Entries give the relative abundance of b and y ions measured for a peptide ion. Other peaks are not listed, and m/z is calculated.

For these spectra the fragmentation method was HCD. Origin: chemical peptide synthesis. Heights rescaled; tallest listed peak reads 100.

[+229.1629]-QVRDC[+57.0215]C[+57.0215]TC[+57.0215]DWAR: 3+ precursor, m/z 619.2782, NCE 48
175.119	100 y1
246.156	15 y2
307.203	5 b3(2+)
358.229	52 b1
364.716	17 b4(2+)
432.235	73 y3
444.732	7 b5(2+)
457.297	26 b2
524.747	4 b6(2+)
547.262	8 y4
575.271	3 b7(2+)
655.286	3 b8(2+)
707.293	10 y5
712.800	15 b9(2+)
728.425	4 b4
808.341	5 y6
968.371	3 y7
1128.402	3 y8
1243.429	2 y9
1424.592	2 b9

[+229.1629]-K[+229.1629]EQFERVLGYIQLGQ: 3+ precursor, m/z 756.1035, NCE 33
147.076	27 y1
204.098	33 y2
317.182	12 y3
358.739	5 b2(2+)
422.768	1 b3(2+)
445.241	3 y4
496.302	1 b4(2+)
560.824	1 b5(2+)
587.428	1 b1
638.874	3 b6(2+)
688.409	28 b7(2+)
716.471	1 b2
744.951	8 b8(2+)
773.461	7 b9(2+)
854.993	42 b10(2+)
911.535	47 b11(2+)
975.564	100 b12(2+)
1032.106	21 b13(2+)
1060.617	20 b14(2+)

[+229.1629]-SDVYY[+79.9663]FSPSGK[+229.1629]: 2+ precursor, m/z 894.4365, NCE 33
317.202	16 b1
376.276	20 y1
432.229	100 b2
433.297	24 y2
520.329	6 y3
531.298	46 b3
617.382	75 y4
694.361	33 b4
704.414	42 y5
851.482	31 y6
937.391	29 b5
1084.459	17 b6
1094.512	16 y7
1171.491	12 b7
1257.575	18 y8
1356.644	19 y9

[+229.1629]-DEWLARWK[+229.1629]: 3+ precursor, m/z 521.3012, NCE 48
345.197	52 b1
376.276	47 y1
395.250	3 y4(2+)
451.792	4 y5(2+)
474.240	100 b2
500.774	5 b6(2+)
544.832	7 y6(2+)
562.355	38 y2
609.353	6 y7(2+)
660.319	55 b3
773.403	16 b4
844.440	7 b5
902.577	2 y5

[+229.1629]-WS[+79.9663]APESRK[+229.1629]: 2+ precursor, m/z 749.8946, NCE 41
376.276	100 y1
416.250	56 b1
423.256	9 y5(2+)
458.774	11 y6(2+)
532.377	8 y2
619.409	67 y3
845.504	31 y5
916.541	17 y6

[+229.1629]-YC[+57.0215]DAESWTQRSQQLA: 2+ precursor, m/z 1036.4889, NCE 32
203.139	2 y2
331.198	3 y3
393.234	26 b1
553.264	12 b2
668.291	100 b3
702.389	6 y6
739.328	13 b4
763.848	15 b10(2+)
807.364	6 b11(2+)
830.448	6 y7
840.376	7 y14(2+)
868.371	34 b5
871.394	11 b12(2+)
931.496	12 y8
935.423	43 b13(2+)
955.403	14 b6
991.965	37 b14(2+)
1117.575	8 y9
1141.482	11 b7
1204.607	20 y10
1242.530	7 b8
1333.650	8 y11
1370.588	4 b9
1404.687	39 y12
1519.714	3 y13
1679.744	5 y14

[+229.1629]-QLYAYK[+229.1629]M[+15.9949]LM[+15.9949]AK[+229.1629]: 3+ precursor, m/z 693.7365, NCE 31
358.229	100 b1
376.276	37 y1
447.313	47 y2
471.313	69 b2
594.348	26 y3
613.371	90 b6(2+)
634.376	47 b3
686.889	43 b7(2+)
687.898	16 y7(2+)
705.413	47 b4
707.432	18 y4
723.417	15 y8(2+)
743.431	30 b8(2+)
804.948	27 y9(2+)
816.948	13 b9(2+)
852.467	16 b10(2+)
854.468	8 y5
861.490	59 y10(2+)
868.477	31 b5

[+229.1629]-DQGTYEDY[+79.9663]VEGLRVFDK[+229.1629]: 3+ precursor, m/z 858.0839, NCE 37
345.197	41 b1
376.276	100 y1
447.274	5 y5(2+)
473.256	14 b2
491.303	11 y2
503.816	8 y6(2+)
530.277	7 b3
532.327	41 y7(2+)
596.848	7 y8(2+)
631.325	12 b4
638.371	25 y3
737.440	14 y4
767.897	20 y10(2+)
794.388	9 b5
825.411	29 y11(2+)
918.406	4 b13(2+)
923.431	10 b6
1038.458	26 b7
1050.498	7 y15(2+)
1098.988	11 b16(2+)
1281.487	5 b8

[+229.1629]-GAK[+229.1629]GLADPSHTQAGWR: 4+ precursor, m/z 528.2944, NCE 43
175.119	14 y1
287.192	3 b1
358.247	4 b3(2+)
361.198	2 y2
386.758	13 b4(2+)
418.220	6 y3
428.215	4 y7(2+)
443.300	16 b5(2+)
471.731	2 y8(2+)
478.818	13 b6(2+)
489.257	12 y4
498.621	2 b11(3+)
520.257	1 y9(2+)
536.332	100 b7(2+)
584.858	3 b8(2+)
617.315	10 y5
628.374	8 b9(2+)
718.363	19 y6
855.422	3 y7
942.454	2 y8
1039.507	1 y9
1071.656	1 b7

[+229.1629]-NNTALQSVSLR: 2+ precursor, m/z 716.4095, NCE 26
175.119	100 y1
288.203	12 y2
344.213	52 b1
375.235	19 y3
458.256	30 b2
474.303	10 y4
559.304	33 b3
561.336	22 y5
630.341	59 b4
689.394	23 y6
743.425	59 b5
802.478	29 y7
871.484	52 b6
873.515	42 y8
958.516	42 b7
974.563	39 y9
1057.584	49 b8
1088.606	55 y10
1144.616	33 b9

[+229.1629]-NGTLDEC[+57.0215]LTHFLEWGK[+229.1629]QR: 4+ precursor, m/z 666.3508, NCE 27
452.272	50 y5(2+)
477.268	38 y9(3+)
510.951	12 y10(3+)
573.335	25 y7(2+)
601.989	25 y12(3+)
645.003	50 y13(3+)
646.869	88 y8(2+)
685.832	25 b10(2+)
715.399	88 y9(2+)
730.393	62 b5
765.923	100 y10(2+)
822.465	25 y11(2+)
859.436	25 b6
880.430	25 b13(2+)
1019.467	25 b7

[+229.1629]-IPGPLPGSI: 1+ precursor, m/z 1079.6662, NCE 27
343.254	17 b1
373.208	11 y4
440.307	2 b2
497.328	3 b3
583.345	3 y6
640.366	1 y7
707.465	19 b5
737.419	100 y8
861.540	1 b7
948.572	2 b8

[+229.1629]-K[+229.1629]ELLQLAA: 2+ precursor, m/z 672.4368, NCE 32
161.092	3 y2
274.176	2 y3
471.823	23 b4(2+)
535.852	100 b5(2+)
587.428	1 b1
592.394	51 b6(2+)
627.913	28 b7(2+)
716.471	1 b2
829.555	2 b3
942.639	3 b4
1070.697	2 b5

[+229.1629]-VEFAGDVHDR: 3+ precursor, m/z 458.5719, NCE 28
175.119	32 y1
214.106	51 y3(2+)
263.640	52 y4(2+)
290.146	26 y2
321.154	12 y5(2+)
329.239	15 b1
349.664	26 y6(2+)
385.183	11 y7(2+)
427.205	82 y3
458.281	100 b2
523.239	1 y9(2+)
526.273	36 y4
542.785	1 b8(2+)
600.298	3 b9(2+)
605.350	96 b3
641.300	19 y5
676.387	16 b4
698.322	55 y6
733.408	13 b5
769.359	14 y7
848.435	55 b6
916.427	2 y8
947.504	5 b7
1045.470	1 y9